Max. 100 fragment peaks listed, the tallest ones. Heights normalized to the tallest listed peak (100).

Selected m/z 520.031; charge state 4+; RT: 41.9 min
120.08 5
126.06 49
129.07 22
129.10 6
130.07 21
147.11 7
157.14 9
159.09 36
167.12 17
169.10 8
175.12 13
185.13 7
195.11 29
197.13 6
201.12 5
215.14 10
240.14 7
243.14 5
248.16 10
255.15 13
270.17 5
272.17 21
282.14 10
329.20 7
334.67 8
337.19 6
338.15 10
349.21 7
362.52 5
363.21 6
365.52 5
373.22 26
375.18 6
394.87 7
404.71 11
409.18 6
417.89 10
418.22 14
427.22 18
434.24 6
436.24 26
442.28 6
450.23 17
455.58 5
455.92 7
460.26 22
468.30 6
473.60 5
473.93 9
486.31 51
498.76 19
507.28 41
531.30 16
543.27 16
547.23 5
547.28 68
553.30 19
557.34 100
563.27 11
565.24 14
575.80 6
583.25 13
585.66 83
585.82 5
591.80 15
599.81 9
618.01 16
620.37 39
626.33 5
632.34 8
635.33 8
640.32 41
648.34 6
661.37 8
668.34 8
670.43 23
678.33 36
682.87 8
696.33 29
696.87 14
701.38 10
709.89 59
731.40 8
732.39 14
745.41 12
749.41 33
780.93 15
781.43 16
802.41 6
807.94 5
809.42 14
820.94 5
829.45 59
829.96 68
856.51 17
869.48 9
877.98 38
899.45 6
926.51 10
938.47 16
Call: GAPPPPAAPGRHDWLALTPR 99%
Mods: none | Monoisotopic mass: 2076.1017 Da | Matched intensity: 48% | Bond coverage: 15 of 19 | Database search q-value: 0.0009 | Species: Trichoplusia ni | Stretches of unproven order: G1-A2, G10-D13
Ions assigned:
b2	129.07
imm(W)	159.09
y1	175.12
internal PAA	240.14
y2-NH3	255.15
y5-H2O^2+	270.17
y2	272.17
internal PPAA	337.19
internal APPP	363.21
y3	373.22
internal PPPAA	434.24
internal PPPPA	460.26
y4-H2O	468.30
y12^3+	473.60
y4	486.31
internal PPPPAA	531.30
y15^3+	553.30
y5	557.34
internal PGRHD	563.27
y16^3+	585.66
y17^3+	618.01
y11^2+	661.37
y6	670.43
y12-NH3^2+	701.38
y12^2+	709.89
y13^2+	745.41
y14^2+	780.93
y14^2+ isotope	781.43
y15-NH3^2+	820.94
y15^2+	829.45
y15^2+ isotope	829.96
y7	856.51
y16-NH3^2+	869.48
y16^2+	877.98
y17^2+	926.51

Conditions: The sample derives from Trichoplusia ni. Experimental condition: strain: High Five cells; material: purified recombinant human UBR4/KCMF1/CALM1 complex with copurified insect proteins; extract: HisTrap affinity and size-exclusion purification. Protein cleavage by trypsin. Fragmentation by HCD; spectra measured on Orbitrap Exploris 480.